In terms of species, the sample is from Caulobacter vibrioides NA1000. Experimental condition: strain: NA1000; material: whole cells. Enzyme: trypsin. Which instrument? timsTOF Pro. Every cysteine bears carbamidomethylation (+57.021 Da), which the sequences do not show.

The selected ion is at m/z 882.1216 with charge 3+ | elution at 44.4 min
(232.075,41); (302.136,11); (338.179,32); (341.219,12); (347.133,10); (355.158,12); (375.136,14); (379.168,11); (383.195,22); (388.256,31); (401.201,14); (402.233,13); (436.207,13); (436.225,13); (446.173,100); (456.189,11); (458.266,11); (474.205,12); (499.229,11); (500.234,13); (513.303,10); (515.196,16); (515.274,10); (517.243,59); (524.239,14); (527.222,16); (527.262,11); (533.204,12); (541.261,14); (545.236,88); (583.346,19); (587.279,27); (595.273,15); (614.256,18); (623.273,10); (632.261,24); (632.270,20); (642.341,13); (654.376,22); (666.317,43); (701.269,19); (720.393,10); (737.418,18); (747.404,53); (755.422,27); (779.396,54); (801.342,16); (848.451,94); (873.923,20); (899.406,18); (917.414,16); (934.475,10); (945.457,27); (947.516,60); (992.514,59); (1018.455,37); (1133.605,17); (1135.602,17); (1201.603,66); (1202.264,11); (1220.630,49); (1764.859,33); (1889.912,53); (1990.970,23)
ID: VQIEIATPTGDPETSIGGVLAAADYR, 90%
PTMs: none | Formula: C115H186N30O41 | Calculated monoisotopic mass: 2643.3392 Da | Error: +1.4 ppm | Bonds covered: 10 of 25 | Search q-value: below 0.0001 | Protein match: ThiJ/PfpI family (CCNA_02264, A0A0H3C9E3) | Position in protein: 30-55 | Organism: Caulobacter vibrioides | Order not shown by the fragments: V1-I3, E4-I5, P8-I16, G17-V19, A23-D24, Y25-R26
Labelled peaks: y2 = 338.179 | b3 = 341.219 | y4 = 524.239 | b5 = 583.346 | y5 = 595.273 | b6 = 654.376 | y6 = 666.317 | b7-H2O = 737.418 | b7 = 755.422 | y7 = 779.396 | y19++ = 945.457 | y10 = 992.514 | y19 = 1889.912 | y20 = 1990.970
Probable co-eluting peptide: ACVDVSWVTPDFLAGK, 2+, precursor 882.93. Ions: b2 = 232.075 | b5 = 545.236 | b6 = 632.261 | b8 = 917.414 | y9 = 947.516 | b9 = 1018.455